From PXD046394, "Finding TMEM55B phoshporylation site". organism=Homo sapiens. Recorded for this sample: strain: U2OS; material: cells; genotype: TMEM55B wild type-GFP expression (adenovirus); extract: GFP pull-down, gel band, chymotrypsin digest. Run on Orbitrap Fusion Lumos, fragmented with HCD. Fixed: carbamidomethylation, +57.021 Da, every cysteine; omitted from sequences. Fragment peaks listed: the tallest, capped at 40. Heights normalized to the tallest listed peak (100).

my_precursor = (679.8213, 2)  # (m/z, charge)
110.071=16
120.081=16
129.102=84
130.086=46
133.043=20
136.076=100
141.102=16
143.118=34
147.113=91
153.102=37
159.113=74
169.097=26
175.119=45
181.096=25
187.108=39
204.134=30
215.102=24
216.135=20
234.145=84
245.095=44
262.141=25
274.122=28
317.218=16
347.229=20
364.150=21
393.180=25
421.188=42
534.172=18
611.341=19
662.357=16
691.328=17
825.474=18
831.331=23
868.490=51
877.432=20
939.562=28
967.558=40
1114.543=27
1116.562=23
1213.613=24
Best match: PM(+15.99)CETLTYISK
Match confidence: almost certain, 99%
Close rivals: nothing close
Calculated monoisotopic mass: 1357.6258 Da
Backbone bonds with an ion: 6 of 10
From protein: E3 ubiquitin-protein ligase listerin (LTN1, O94822)
Position in protein: 1345-1355
Species: Homo sapiens
Precursor neutral mass: 1357.628 Da
Stretches of unproven order: P1-M2, C3-E4, T5-L6, T7-Y8
What each peak is: 136.08 = imm(Y), 147.11 = y1, 129.10 = y1-H2O, 234.15 = y2, 130.09 = y1-NH3, 245.10 = b2, 1114.54 = y9, 181.10 = b2-CH4SO, 831.33 = b7-H2O, 216.14 = y2-H2O, 347.23 = y3, 133.04 = imm(C(cam)), 611.34 = y5, 825.47 = y7, 534.17 = b4